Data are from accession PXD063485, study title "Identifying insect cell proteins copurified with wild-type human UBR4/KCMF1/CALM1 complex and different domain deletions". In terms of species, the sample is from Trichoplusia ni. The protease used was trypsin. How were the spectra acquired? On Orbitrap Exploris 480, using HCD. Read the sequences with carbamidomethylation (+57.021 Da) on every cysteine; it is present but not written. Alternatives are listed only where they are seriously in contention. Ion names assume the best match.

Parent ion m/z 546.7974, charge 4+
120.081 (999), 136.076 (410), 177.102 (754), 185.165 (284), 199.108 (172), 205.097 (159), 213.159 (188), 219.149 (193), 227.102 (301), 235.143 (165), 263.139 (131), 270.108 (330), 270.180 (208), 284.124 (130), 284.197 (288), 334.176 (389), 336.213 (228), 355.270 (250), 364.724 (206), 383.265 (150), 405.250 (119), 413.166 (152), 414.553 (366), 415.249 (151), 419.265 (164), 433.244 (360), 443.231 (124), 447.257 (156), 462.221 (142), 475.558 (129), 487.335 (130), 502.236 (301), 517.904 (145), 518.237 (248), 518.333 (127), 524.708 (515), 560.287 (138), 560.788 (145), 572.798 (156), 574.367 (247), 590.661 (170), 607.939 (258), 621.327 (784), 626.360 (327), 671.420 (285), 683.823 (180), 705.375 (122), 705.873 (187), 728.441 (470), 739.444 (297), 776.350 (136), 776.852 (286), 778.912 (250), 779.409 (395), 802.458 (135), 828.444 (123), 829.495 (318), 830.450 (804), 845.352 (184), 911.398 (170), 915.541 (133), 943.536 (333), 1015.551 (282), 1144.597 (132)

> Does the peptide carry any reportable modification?
No, none.

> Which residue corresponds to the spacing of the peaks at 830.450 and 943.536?
A residue mass of 113.084, that of leucine or isoleucine (L/I), matches the observed gap of 113.086.

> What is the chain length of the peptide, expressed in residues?
Length: 20 residues.

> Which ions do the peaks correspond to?
  120.08 immonium F
  177.10 a2
  199.11 internal-PE-CO
  205.10 b2
  227.10 internal-PE
  284.12 internal-PEG
  336.21 y6++
  364.72 y7++
  413.17 internal-PEGE
  414.55 y12+++
  415.25 y8++
  487.34 y4
  572.80 y11++
  574.37 y5
  621.33 y12++
  671.42 y6
  728.44 y7
  802.46 a7
  829.50 y8
  830.45 b7
  915.54 a8
  943.54 b8
  1015.55 y10
  1144.60 y11

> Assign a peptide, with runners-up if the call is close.
GFLNRLELPEGETGPSAIRK
Estimated confidence: 99%

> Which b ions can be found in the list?
b2, b7 and b8.

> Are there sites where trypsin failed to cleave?
Yes; the enzyme missed 2, after R5 and R19.

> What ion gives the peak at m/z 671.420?
m/z 671.420 is y6: the last 6 residues (PSAIRK), charge 1+.